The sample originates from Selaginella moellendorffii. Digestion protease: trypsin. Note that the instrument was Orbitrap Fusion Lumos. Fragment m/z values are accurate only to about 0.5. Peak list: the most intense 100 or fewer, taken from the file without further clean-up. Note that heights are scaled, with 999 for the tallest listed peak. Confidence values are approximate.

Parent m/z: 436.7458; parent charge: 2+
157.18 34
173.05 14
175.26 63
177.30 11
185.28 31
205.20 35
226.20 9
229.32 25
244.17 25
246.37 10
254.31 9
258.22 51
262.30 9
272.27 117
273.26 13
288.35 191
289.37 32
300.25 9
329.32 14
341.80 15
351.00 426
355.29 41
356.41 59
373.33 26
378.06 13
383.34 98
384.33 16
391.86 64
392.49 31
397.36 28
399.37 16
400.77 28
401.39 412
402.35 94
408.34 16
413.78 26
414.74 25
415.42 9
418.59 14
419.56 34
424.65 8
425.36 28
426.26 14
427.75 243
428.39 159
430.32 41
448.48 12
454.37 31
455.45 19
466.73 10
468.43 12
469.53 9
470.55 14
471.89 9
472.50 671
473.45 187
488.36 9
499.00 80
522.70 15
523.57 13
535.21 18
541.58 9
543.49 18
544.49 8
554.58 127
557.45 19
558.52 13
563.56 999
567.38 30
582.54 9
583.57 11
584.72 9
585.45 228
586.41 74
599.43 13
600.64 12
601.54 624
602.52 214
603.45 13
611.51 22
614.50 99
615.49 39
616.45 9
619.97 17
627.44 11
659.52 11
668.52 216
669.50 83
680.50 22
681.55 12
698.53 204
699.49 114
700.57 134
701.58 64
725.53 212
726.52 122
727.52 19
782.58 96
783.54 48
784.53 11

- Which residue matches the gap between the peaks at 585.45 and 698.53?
  Delta = 113.08; match: leucine or isoleucine (L/I) (residue mass 113.08).

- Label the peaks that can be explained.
  157.18 (y1-H2O), 175.26 (y1), 272.27 (b3), 288.35 (y2), 351.00 (y6²⁺), 373.33 (a4), 383.34 (b4-H2O), 384.33 (b4-H2O isotope), 401.39 (y3), 402.35 (y3 isotope), 427.75 (precursor-H2O²⁺), 454.37 (b5-H2O), 472.50 (y4), 473.45 (y4 isotope), 567.38 (b6-H2O), 585.45 (b6), 586.41 (b6 isotope), 601.54 (y5), 602.52 (y5 isotope), 680.50 (b7-H2O), 681.55 (b7-H2O isotope), 698.53 (b7), 699.49 (b7 isotope), 700.57 (y6), 701.58 (y6 isotope)

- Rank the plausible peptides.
  1. GDVEALIR, 98%

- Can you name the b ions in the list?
  b3, b6 and b7.

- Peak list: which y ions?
  y1, y2, y3, y4, y5 and y6.